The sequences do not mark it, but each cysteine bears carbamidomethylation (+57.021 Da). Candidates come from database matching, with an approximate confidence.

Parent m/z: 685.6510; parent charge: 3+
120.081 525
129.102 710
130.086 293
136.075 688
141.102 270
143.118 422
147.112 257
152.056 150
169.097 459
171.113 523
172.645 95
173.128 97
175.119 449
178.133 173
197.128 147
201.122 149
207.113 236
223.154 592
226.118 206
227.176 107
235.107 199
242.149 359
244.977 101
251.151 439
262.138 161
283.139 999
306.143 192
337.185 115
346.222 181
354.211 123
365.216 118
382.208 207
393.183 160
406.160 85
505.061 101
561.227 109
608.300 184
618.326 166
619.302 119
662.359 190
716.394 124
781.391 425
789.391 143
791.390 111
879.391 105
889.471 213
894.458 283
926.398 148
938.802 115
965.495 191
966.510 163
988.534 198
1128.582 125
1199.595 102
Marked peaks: 120.081 = imm. F; 129.102 = y1-H2O; 130.086 = y1-NH3; 136.075 = imm. Y; 147.112 = y1; 223.154 = a2; 251.151 = b2; 262.138 = y2; 346.222 = b3-H2O; 393.183 = y3; 406.160 = EEF internal; 608.300 = b5; 926.398 = y7
Ranked matches: {"HLLEDYTKEEFEQMDK": 0.90}
Theoretical neutral mass: 2053.9303 Da | Mass error: +0.4 ppm | Matched intensity: 33% | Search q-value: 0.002 | Order taken from the database: H1-L2, L3-D5, Y6-E9, E10-Q13

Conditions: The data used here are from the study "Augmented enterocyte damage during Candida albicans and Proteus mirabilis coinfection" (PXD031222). The study's record names Candida albicans and Proteus mirabilis HI4320. Experimental condition: strain: HI4320; medium: KBM cell culture medium; treatment: none (unconditioned medium); time: 5 h. Protease used: trypsin. What were the spectra measured on? Q Exactive HF.